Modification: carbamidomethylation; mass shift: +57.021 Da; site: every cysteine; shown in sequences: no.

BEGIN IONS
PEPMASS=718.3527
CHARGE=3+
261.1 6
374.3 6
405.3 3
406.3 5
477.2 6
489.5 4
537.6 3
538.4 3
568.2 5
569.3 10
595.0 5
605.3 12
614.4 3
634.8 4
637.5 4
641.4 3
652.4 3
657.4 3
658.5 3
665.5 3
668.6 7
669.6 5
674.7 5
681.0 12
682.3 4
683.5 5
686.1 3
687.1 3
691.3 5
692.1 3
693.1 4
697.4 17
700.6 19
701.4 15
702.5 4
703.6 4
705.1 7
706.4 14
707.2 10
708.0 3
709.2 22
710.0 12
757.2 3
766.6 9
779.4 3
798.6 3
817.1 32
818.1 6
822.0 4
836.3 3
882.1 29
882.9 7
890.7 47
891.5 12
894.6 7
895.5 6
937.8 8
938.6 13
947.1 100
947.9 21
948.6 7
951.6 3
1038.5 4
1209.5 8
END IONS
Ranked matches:
* IM[+15.9949]LFTNNDNPHAGAPQLQR [strong, 90%]
Molecular formula: C92H145N29O29S
Mass error: -5.6 ppm
Intensity explained: 44%
Backbone bonds with an ion: 11 of 18
Measured neutral mass: 2152.036 Da
Assigned peaks: 261.1 is b2; 374.3 is b3; 489.5 is y9++; 595.0 is y11++; 641.4 is y5; 652.4 is y12++; 657.4 is b11++; 681.0 is y18+++; 700.6 is y13-H2O++; 709.2 is y13++; 766.6 is y14++; 817.1 is y15++; 890.7 is y16++; 947.1 is y17++

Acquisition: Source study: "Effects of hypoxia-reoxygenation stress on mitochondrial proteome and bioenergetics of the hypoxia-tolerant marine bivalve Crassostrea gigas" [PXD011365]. The biological material was derived from Magallana gigas. Digestion protease: trypsin. Expect fragment mass errors of up to 0.5 m/z.